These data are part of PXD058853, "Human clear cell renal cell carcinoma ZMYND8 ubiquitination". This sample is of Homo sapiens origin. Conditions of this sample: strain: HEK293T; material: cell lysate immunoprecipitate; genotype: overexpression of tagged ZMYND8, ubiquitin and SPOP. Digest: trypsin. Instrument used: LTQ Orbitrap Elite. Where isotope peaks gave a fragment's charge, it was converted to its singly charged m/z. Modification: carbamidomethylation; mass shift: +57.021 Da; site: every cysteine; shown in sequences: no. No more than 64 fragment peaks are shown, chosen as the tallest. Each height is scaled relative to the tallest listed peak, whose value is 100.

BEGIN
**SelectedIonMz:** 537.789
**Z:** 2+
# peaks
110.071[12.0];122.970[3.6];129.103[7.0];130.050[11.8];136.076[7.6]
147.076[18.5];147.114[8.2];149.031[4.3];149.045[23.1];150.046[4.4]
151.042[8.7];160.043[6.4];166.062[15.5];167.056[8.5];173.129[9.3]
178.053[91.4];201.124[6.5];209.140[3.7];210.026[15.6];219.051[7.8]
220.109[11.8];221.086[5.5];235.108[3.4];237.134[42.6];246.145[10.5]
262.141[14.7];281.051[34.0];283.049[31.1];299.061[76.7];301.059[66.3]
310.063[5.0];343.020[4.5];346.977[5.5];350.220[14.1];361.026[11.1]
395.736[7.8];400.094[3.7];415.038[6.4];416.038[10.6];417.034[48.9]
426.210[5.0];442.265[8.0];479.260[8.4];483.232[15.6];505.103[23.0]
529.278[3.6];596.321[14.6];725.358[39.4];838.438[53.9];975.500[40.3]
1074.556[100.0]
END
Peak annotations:
mz,ion
426.21,y4+
483.23,y5+
596.32,y6+
725.36,y7+
838.44,y8+
975.50,y9+
237.13,b2+
350.22,b3+
479.26,b4+
209.14,a2+
529.28,precursor-NH3++
110.07,imm H
Call: VHIEIGPD(-18.01)GR
Certainty: 0.85
Competing matches: n/a
PTMs: dehydration on D8
Molecular formula: C47H75N15O14
Calculated mass: 1073.5618 Da
Explained intensity: 25%
Bonds covered: 6 of 9